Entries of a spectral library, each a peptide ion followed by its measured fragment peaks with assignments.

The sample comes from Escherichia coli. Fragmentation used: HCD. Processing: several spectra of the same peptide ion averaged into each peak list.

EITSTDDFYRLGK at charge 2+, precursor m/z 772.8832
110.072/25
120.082/12 <F immonium>
129.066/8
129.103/59 <y1-H2O>
136.076/10 <Y immonium>
147.113/19 <y1>
161.092/7
169.098/12
171.077/10
171.113/7 <int LG>
175.120/27
186.124/19 <y2-H2O>
197.129/22
204.135/12 <y2>
215.140/100 <a2>
216.099/11
225.124/12 <b2-H2O>
226.120/12
243.135/37 <b2>
244.130/41
251.151/9
272.125/6
314.173/22
317.220/9 <y3>
326.173/26 <b3-H2O>
344.183/8 <b3>
473.320/11 <y4>
496.245/7
557.782/12 <y9^2>
601.297/13 <y10^2>
636.387/13 <y5>
651.823/32 <y11^2>
755.390/20
763.884/21 <parent-H2O^2>
783.456/22 <y6>
898.484/25 <y7>
1013.510/32 <y8>
1114.559/28 <y9>
1201.594/38 <y10>
1302.641/49 <y11>
Confidence in the match: near certain, 99%

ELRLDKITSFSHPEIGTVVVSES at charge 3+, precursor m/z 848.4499
175.120/6
183.150/6
185.130/9
187.109/6 <int VS>
189.088/18 <int TS>
197.130/6
199.073/12
199.145/5 <int VV>
211.145/8
215.141/8 <a2>
217.084/81 <y2-H2O>
226.120/6
227.104/7 <int PE>
229.156/6
230.115/9
235.094/9 <y2>
244.131/7 <int DK>
261.125/5
268.167/10 <int VVS-H2O>
286.178/7 <int VVS>
298.143/7
304.116/19 <y3-H2O>
315.146/9
322.127/16 <y3>
421.196/7 <y4>
440.254/29
588.326/8
605.408/14
627.351/13 <b5>
636.344/36
642.348/14
660.358/7
666.038/7
669.368/11
675.368/6
714.391/10 <b12^2>
779.448/5
784.426/9
827.438/15 <b14^2>
838.435/16
883.984/18 <b15^2>
912.492/9 <b16^2>
941.008/7
951.521/14
954.013/48 <b17-H2O^2>
963.019/39 <b17^2>
984.534/9
989.556/6
990.539/11
998.560/18
1003.547/45 <b18-H2O^2>
1012.551/100 <b18^2>
1048.086/11
1053.081/14 <b19-H2O^2>
1062.086/97 <b19^2>
1097.603/6
1102.615/6 <b20-H2O^2>
1111.624/29 <b20^2>
1146.136/13 <b21-H2O^2>
1155.136/6 <b21^2>
1188.581/6
1209.632/26
1399.740/8
1427.773/20 <b12>
Confidence in the match: near certain, 99%